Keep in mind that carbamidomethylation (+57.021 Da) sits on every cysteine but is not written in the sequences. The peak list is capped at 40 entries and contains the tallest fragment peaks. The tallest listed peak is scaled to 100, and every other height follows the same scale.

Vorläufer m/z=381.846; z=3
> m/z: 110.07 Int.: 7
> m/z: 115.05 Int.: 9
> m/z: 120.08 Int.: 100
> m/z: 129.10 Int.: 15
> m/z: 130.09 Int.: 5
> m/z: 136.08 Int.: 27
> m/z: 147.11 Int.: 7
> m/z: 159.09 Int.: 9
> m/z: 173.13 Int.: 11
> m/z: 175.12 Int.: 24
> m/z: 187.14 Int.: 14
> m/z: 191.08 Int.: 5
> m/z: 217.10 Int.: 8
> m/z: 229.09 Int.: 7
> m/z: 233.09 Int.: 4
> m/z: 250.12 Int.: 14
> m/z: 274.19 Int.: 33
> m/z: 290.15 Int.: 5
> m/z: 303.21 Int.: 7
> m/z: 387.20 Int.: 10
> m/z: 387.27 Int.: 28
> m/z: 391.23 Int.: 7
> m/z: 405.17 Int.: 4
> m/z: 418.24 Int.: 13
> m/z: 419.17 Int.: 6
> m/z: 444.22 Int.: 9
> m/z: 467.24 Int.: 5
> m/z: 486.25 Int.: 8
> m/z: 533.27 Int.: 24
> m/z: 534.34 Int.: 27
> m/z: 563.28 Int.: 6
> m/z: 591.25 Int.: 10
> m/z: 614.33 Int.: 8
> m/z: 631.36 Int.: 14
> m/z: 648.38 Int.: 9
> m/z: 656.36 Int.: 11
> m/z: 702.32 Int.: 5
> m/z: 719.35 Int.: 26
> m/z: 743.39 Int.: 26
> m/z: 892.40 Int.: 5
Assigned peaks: 147.11 y1 +K; 303.21 y2 +R; 418.24 y3 +D; 533.27 y4 +D; 719.35 y5 +W; 129.10 y1-H2O; 130.09 y1-NH3; 702.32 y5-NH3; 120.08 immonium F; 136.08 immonium Y; 159.09 immonium W
Peptide: FNYWDDRK
Probability correct: 99%
Modifications: none
Share of listed intensity explained: 42%
Bond coverage: 5 of 7
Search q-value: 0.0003
Precursor neutral mass: 1142.516 Da
Order not fixed by the main ion series: F1-Y3

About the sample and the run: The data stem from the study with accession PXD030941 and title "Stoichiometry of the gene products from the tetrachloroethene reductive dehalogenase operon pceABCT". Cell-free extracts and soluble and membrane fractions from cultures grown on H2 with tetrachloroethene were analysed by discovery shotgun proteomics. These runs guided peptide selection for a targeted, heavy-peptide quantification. Protease: trypsin. Spectrometer: Orbitrap Exploris 480.